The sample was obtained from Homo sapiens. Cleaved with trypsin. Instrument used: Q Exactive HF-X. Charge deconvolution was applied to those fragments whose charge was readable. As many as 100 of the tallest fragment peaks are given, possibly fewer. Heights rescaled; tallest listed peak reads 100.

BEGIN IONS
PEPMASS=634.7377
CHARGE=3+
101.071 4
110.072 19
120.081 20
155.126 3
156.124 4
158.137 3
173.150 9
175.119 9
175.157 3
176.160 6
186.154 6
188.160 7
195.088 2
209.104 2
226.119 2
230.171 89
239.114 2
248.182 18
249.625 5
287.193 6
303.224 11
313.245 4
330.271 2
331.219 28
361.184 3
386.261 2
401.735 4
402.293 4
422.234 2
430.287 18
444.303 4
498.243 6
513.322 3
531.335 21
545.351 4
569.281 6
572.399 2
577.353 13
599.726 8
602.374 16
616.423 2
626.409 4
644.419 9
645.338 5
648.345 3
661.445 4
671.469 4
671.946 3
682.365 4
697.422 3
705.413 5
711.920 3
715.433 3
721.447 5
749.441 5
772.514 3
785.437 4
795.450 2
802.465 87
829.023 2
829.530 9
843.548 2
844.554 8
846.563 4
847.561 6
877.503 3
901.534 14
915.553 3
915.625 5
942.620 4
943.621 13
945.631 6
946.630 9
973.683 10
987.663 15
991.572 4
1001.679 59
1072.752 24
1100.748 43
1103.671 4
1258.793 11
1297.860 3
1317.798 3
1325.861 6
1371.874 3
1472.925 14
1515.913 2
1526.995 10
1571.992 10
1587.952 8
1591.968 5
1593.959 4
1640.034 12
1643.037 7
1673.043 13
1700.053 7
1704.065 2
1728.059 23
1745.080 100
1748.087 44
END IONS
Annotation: 577.353 y3 +K(+229.16)NS; 705.413 y4 +Q; 802.465 y5 +P; 401.735 y5++; 901.534 y6 +V; 1258.793 y7 +K(+229.16); 1371.874 y8 +I; 1472.925 y9 +T; 1571.992 y10 +V; 331.219 b1 +(+229.16)-T; 430.287 b2 +V; 531.335 b3 +T; 644.419 b4 +I; 1001.679 b5 +K(+229.16); 1100.748 b6 +V; 1325.861 b8 +PQ; 785.437 y5-NH3; 513.322 b3-H2O; 626.409 b4-H2O; 303.224 a1; 402.293 a2; 616.423 a4; 973.683 a5; 1072.752 a6; 1297.860 a8; 572.399 internal TIK(+229.16); 671.469 internal VTIK(+229.16); 697.422 internal PQK(+229.16)N; 101.071 imm Q; 230.171 cleaved tag
Proposed sequence: (+229.16)-TVTIK(+229.16)VPQK(+229.16)NS (confidence 99%)
Chemical formula: C77[13C]12H155N18[15N]3O23
Mass error: -0.3 ppm
Share of listed intensity explained: 48%
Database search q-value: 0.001
Taxon: Homo sapiens
Neutral mass: 1901.191 Da